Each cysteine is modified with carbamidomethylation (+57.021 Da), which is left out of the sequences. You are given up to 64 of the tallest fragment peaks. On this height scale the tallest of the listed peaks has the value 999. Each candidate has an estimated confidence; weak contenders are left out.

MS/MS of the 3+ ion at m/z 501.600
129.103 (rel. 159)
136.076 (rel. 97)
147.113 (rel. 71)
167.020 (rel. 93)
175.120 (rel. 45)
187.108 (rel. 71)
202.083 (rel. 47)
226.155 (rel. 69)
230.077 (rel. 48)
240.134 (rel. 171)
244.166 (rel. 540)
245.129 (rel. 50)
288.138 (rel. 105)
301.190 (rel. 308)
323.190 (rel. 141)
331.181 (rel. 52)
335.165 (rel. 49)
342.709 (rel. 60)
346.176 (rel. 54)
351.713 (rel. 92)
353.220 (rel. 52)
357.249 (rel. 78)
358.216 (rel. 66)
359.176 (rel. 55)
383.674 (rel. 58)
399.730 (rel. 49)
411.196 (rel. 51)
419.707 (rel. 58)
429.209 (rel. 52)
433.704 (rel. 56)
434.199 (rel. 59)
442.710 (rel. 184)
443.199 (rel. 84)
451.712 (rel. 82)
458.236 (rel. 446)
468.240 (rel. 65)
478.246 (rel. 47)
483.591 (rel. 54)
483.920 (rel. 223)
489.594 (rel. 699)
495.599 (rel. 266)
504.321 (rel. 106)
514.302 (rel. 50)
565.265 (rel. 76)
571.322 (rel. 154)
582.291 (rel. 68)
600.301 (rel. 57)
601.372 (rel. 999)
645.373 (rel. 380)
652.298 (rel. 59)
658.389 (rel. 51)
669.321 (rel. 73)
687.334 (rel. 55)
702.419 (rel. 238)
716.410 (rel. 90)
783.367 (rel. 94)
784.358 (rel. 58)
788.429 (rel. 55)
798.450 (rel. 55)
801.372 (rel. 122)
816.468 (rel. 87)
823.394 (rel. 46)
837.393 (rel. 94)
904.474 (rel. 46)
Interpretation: EKIDNSNTPFLPK
Probability correct: 99%
Modified residues: none
Theoretical neutral mass: 1501.7777 Da
Explained intensity: 58%
From protein: Exosome complex component 10 (EXOSC10, Q01780)
Protein positions: 189-201
Protein's organism: Homo sapiens
Order not fixed by the main ion series: E1-N5
Fragment ions:
mz,ion
147.113,y1
244.166,y2
357.249,y3
504.321,y4
601.372,y5
301.190,y5++
702.419,y6
351.713,y6++
816.468,y7
600.301,b5
687.334,b6
801.372,b7
451.712,b8++
129.103,y1-H2O
226.155,y2-H2O
342.709,y6-H2O++
798.450,y7-H2O
399.730,y7-H2O++
240.134,b2-H2O
353.220,b3-H2O
468.240,b4-H2O
582.291,b5-H2O
669.321,b6-H2O
335.165,b6-H2O++
783.367,b7-H2O
784.358,b7-NH3
442.710,b8-H2O++
443.199,b8-NH3++
565.265,b10-NH3++
495.599,prec-H2O+++
202.083,NS internal
230.077,DN internal
245.129,PF internal
346.176,TPF internal
358.216,PFL internal

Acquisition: Biological source: Homo sapiens. Peptides were produced with trypsin as the protease. Ions fragmented via HCD.